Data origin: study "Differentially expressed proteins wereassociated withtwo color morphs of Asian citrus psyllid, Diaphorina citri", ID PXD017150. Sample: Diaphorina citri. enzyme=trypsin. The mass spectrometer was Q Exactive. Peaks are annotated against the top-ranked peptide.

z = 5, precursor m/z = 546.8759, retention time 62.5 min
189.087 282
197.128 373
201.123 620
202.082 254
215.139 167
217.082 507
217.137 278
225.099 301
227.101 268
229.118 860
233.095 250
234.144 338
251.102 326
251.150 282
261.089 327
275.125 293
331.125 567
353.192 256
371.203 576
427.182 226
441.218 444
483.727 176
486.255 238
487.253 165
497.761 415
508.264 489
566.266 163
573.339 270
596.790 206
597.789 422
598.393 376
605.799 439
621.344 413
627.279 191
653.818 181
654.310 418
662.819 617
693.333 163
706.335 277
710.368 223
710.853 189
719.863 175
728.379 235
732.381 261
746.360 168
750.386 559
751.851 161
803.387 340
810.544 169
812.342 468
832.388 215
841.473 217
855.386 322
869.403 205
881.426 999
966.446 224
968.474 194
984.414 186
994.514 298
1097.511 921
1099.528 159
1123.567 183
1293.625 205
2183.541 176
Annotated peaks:
  881.426 y7
  1097.511 b9
  229.118 b2
  201.123 a2
  662.819 y11 2+
  371.203 y3
  331.125 int. NSE
  750.386 y6
  217.082 int. SE
  508.264 y4
  441.218 y7 2+
  605.799 y10 2+
  597.789 b10 2+
  654.310 y11-NH3 2+
  497.761 y8 2+
  621.344 y5
  197.128 int. PV
  234.144 y2
  261.089 int. ME
  855.386 b7
  225.099 int. HS
  994.514 y8
  275.125 int. HH
  189.087 int. SE-CO
  251.150 int. LH
  227.101 int. EP
  732.381 y6-H2O
  353.192 y3-H2O
  202.082 int. NS
  233.095 int. ME-CO
  486.255 int. KDLE
  596.790 y10-H2O 2+
  1293.625 b11
  968.474 b8
  710.853 y12-NH3 2+
  1123.567 y9
  653.818 y11-H2O 2+
Peptide: LDYGYKDLEPVINSEIMELHHSK
P(correct): 99%
Mods: none
Monoisotopic mass: 2729.3371 Da
Error: +2.2 ppm
Backbone bonds with an ion: 16 of 22
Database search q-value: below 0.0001
From protein: Superoxide dismutase (LOC103506397, A0A1S3CW15)
Protein's organism: Diaphorina citri